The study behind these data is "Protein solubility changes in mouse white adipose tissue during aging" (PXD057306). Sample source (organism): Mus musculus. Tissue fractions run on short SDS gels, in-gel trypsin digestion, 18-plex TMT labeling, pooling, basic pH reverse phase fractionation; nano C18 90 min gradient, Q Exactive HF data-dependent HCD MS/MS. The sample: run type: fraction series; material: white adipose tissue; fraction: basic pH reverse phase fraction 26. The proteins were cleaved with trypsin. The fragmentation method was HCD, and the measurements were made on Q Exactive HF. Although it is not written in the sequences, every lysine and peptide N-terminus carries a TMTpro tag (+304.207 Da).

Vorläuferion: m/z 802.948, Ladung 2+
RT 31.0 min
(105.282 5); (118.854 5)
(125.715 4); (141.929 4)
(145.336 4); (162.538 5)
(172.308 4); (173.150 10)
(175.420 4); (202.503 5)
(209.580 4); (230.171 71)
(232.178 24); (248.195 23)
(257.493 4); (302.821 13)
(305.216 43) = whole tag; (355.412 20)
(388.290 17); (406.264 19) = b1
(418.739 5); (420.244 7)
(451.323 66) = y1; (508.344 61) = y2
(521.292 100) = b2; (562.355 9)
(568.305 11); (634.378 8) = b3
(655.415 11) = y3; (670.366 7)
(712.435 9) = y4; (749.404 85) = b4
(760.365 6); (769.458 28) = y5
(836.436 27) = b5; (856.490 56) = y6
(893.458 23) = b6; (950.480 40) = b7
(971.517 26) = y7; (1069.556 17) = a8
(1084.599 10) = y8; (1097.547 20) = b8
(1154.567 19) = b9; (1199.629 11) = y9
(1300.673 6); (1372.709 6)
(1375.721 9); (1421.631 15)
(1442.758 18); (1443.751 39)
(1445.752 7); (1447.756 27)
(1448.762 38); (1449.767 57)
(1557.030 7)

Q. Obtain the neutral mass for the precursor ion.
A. 1603.881 Da, from (m/z − 1.00728) × 2.

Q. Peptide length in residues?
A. Its length is 10 residues.

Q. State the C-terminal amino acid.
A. K, that is, lysine.

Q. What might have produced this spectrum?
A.
1. TDLDSGGFGK, very strong, 99%

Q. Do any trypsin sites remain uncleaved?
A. Zero.

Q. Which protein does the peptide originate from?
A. Receptor-interacting serine/threonine-protein kinase 1 (Ripk1, Q60855), residues 21 to 30.

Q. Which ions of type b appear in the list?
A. b1, b2, b3, b4, b5, b6, b7, b8 and b9.